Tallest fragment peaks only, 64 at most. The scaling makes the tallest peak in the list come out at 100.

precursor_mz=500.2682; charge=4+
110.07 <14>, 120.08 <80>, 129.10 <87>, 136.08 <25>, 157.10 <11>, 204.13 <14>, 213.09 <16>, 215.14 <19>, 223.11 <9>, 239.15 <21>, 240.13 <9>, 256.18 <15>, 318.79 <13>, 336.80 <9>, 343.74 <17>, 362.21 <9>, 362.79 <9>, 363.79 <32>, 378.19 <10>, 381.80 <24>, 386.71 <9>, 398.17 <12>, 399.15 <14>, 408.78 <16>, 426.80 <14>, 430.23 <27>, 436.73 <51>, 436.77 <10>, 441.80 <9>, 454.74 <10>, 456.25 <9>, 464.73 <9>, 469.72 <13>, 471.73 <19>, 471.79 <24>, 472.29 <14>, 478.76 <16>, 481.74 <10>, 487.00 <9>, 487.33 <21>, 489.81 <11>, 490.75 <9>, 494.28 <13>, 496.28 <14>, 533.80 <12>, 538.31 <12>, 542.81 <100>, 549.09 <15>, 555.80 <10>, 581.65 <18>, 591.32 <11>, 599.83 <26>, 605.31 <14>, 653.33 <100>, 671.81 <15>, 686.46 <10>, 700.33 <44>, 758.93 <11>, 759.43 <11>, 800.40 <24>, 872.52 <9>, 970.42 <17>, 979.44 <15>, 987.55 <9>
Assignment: VRPANDFNPDADAKALRK
Conf.: secure
Mods: none | Chemical formula: C86H140N28O27 | Monoisotopic mass: 1997.0443 Da | Precursor error: -0.3 ppm | Backbone bonds with an ion: 9 of 17 | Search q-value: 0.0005 | Protein: Annexin A6 (ANXA6, P08133) | Protein's organism: Homo sapiens | Measured neutral mass: 1997.044 Da
Matched peaks:
y4 487.33
y6 686.46
y6^2 343.74
y8 872.52
y8^2 436.77
y9 987.55
y9^2 494.28
y10^2 542.81
y10^3 362.21
y11^2 599.83
b2 256.18
b5 538.31
b6 653.33
b7 800.40
y1-H2O 129.10
y10-H2O^2 533.80
y11-NH3^2 591.32
b2-NH3 239.15
b2-NH3^2 120.08
int(PAND) 398.17
int(PDAD) 399.15

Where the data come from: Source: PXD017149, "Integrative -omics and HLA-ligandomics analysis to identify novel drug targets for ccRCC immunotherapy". The biological material was derived from Homo sapiens. Conditions of this sample: material: tumor tissue; clinical group: clear cell renal cell carcinoma; extract: HLA class II peptides (Tü39 and L243 immunoprecipitation). No protease was used to prepare these peptides. These are HCD spectra acquired on LTQ Orbitrap.